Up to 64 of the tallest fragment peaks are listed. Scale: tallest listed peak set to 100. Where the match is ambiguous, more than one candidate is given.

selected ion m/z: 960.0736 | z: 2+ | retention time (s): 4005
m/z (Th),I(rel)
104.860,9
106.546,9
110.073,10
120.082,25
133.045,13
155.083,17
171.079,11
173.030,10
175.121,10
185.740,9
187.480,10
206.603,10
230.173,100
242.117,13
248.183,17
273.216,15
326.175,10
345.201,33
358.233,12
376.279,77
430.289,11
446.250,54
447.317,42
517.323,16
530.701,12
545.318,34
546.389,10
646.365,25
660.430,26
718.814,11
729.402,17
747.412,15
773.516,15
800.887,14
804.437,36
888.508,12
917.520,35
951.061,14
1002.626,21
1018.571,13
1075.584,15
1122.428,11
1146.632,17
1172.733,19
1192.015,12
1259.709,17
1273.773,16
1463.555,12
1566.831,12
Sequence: [+229.1629]-DTVTTGLTGALNVAK[+229.1629] - about even, 50%; alternatively [+229.1629]-DTVTTGLTGAINVAK[+229.1629] - about even, 50%
Leucine and isoleucine cannot be told apart here.
Peak assignments, assuming the first: whole tag = 230.173, b1 = 345.201, y1 = 376.279, y2-17 = 430.289, b2 = 446.250, y2 = 447.317, a3 = 517.323, b3 = 545.318, y3 = 546.389, b4 = 646.365, y4 = 660.430, b5-18 = 729.402, b5 = 747.412, y5 = 773.516, b6 = 804.437, b7 = 917.520, precursor-18^2 = 951.061, y8 = 1002.626, b8 = 1018.571, b9 = 1075.584, b10 = 1146.632, y10 = 1172.733, b11 = 1259.709, y11 = 1273.773

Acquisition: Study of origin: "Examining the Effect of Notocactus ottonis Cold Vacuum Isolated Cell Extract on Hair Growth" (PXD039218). Conditions of this sample: organism: Mus musculus; material: skin; treatment: vehicle (propylene glycol, ethanol, water); time: 1 week; fraction: 4. The protein sample was treated with trypsin for digestion. Tandem mass spectra were obtained on Q Exactive by means of HCD fragmentation.